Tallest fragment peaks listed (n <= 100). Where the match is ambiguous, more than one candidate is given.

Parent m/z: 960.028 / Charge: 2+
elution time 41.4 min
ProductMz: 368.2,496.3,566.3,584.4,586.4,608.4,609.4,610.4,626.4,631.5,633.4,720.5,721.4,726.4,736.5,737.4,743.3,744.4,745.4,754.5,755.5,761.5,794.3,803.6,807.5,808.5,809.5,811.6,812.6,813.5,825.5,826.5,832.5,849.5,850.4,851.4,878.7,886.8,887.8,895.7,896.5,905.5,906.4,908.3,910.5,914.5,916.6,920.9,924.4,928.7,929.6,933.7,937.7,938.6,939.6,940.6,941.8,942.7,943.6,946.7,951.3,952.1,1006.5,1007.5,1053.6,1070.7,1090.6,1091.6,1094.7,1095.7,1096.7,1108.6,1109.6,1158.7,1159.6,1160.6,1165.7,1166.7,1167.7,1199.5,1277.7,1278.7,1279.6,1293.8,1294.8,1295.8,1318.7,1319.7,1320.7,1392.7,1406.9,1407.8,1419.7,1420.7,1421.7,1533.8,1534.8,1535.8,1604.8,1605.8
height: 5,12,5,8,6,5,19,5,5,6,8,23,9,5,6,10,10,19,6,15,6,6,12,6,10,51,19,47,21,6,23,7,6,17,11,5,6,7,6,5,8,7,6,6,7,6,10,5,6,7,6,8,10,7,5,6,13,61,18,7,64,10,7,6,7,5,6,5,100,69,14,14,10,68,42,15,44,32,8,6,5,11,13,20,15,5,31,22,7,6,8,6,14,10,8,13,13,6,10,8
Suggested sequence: QQQQLQAPSVGPAAAAVVR [confident, 99%]
PTMs: none
Theoretical neutral mass: 1918.0385 Da
Matched intensity: 47%
Cleavages seen: 7 of 18
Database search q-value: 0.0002
Peak assignments: b3-NH3 = 368.2 | b4-NH3 = 496.3 | y6 = 586.4 | b5-H2O = 608.4 | b5-NH3 = 609.4 | b5-NH3 isotope = 610.4 | b5 = 626.4 | a6 = 726.4 | b6-NH3 = 737.4 | y8 or b6 = 754.5 | b7-H2O = 807.5 | b7-NH3 = 808.5 | b7-NH3 isotope = 809.5 | y9 = 811.6 | y9 isotope = 812.6 | b7 = 825.5 | b7 isotope = 826.5 | b8-NH3 = 905.5 | precursor-H2O++ = 951.3 | b10-H2O = 1090.6 | y12 = 1094.7 | y12 isotope = 1095.7 | b10 = 1108.6 | b10 isotope = 1109.6 | y13 = 1165.7 | y13 isotope = 1166.7 | y14 = 1293.8 | y14 isotope = 1294.8 | y15 = 1406.9 | y15 isotope = 1407.8 | y16 = 1534.8 | y16 isotope = 1535.8

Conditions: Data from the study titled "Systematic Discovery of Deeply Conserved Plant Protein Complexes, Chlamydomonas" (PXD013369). The sample under study is from Chlamydomonas reinhardtii. Recorded for this sample: run type: fraction series; material: whole cells; fraction: 50. Protein digestion was performed with trypsin. The technique used to fragment the peptides was CID. Fragments were measured at unit resolution, so match them within 0.5 m/z.